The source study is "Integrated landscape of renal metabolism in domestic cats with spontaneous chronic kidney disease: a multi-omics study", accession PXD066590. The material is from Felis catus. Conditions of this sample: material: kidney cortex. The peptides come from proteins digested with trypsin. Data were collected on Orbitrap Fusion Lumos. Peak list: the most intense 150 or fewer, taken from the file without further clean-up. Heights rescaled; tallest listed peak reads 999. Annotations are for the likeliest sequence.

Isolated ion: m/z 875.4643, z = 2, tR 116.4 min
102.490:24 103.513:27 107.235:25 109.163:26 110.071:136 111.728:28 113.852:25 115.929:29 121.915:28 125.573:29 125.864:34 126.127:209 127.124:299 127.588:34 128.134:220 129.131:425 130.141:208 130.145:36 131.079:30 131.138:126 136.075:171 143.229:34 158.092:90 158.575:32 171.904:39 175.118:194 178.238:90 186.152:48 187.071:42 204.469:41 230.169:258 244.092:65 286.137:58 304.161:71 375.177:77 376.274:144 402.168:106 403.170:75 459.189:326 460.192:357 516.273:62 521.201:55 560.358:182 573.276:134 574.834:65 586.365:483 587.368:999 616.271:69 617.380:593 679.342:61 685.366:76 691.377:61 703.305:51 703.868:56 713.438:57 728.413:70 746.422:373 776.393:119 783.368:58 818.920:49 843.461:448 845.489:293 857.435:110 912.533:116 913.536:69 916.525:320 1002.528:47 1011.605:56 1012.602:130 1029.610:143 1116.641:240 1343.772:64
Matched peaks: 376.274 = y1, 560.358 = y3, 617.380 = y4, 746.422 = y5, 845.489 = y6, 916.525 = y7, 1029.610 = y8, 1116.641 = y9, 1343.772 = y12, 187.071 = b2, 244.092 = b3, 521.201 = b6, 728.413 = y5-18, 1011.605 = y8-18, 616.271 = b7-18, 703.305 = b8-18, 286.137 = internal VEG, 136.075 = imm Y, 230.169 = tag ion, 126.127 = reporter ion, 127.124 = reporter ion, 128.134 = reporter ion, 129.131 = reporter ion, 130.141 = reporter ion, 130.145 = reporter ion, 131.138 = reporter ion
Top candidate: DAGYGGISLAVEGPSK(+229.16), almost certain, 99%
Mods: a TMT 6/10/11-plex tag on K16; Monoisotopic mass: 1748.9148 Da; From protein: Calponin-homology (CH) domain-containing protein (FLNB, A0ABI7YC43); Organism: Felis catus; Stretches of unproven order: D1-A2, P14-S15